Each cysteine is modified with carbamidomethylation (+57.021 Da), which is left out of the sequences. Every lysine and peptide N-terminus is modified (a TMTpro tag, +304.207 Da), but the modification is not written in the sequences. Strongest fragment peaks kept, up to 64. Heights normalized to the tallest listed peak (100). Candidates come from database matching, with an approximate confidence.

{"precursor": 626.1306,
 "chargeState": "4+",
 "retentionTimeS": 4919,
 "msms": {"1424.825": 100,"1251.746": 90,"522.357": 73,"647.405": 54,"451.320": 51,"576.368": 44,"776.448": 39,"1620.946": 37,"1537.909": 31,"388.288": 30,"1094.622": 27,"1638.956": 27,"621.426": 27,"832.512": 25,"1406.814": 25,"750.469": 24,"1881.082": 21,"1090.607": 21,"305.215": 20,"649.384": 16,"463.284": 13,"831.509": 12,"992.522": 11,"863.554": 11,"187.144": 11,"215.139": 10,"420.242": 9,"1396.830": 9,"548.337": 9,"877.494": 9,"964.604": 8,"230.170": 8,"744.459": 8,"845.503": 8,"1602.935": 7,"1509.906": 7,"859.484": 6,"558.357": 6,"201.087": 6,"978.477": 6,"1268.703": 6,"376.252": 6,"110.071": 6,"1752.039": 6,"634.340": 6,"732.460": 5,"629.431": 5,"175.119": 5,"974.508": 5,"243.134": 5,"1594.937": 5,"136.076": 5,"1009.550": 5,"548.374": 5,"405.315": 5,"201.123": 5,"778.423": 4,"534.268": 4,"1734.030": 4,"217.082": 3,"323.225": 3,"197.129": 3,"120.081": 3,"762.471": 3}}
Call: ASLAETDKITLEVAK (99%)
Modified residues: only the fixed ones
Calculated mass: 2500.4934 Da
Mass error: -0.0 ppm
Explained intensity: 71%
Protein match: V-type proton ATPase catalytic subunit A (Atp6v1a, A0A1W2Q641)
Location: 545-559
Protein's organism: Rattus norvegicus
Precursor neutral mass: 2500.493 Da
Annotation:
451.320,y1
522.357,y2
621.426,y3
750.469,y4
863.554,y5
964.604,y6
376.252,b1
463.284,b2
576.368,b3
647.405,b4
776.448,b5
877.494,b6
992.522,b7
1424.825,b8
1537.909,b9
1638.956,b10
1752.039,b11
1881.082,b12
732.460,y4-H2O
558.357,b3-H2O
859.484,b6-H2O
974.508,b7-H2O
1406.814,b8-H2O
1620.946,b10-H2O
1734.030,b11-H2O
548.374,a3
1396.830,a8
1509.906,a9
187.144,internal IT-CO
197.129,internal IT-H2O
201.087,internal AE
201.123,internal SL
215.139,internal IT
217.082,internal TD
243.134,internal LE
548.337,internal DK
649.384,internal TDK
762.471,internal TDKI
778.423,internal ETDK
305.215,intact tag

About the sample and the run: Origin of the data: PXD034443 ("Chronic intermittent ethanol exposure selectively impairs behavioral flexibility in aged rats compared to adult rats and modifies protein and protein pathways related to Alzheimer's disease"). Source organism: Rattus norvegicus. Sample details: material: hippocampus; time: young adult (8 weeks old at start); tmt mix: ethanol gavage and water gavage rats; fraction: 6. Digested with trypsin. Instrument | Q Exactive HF.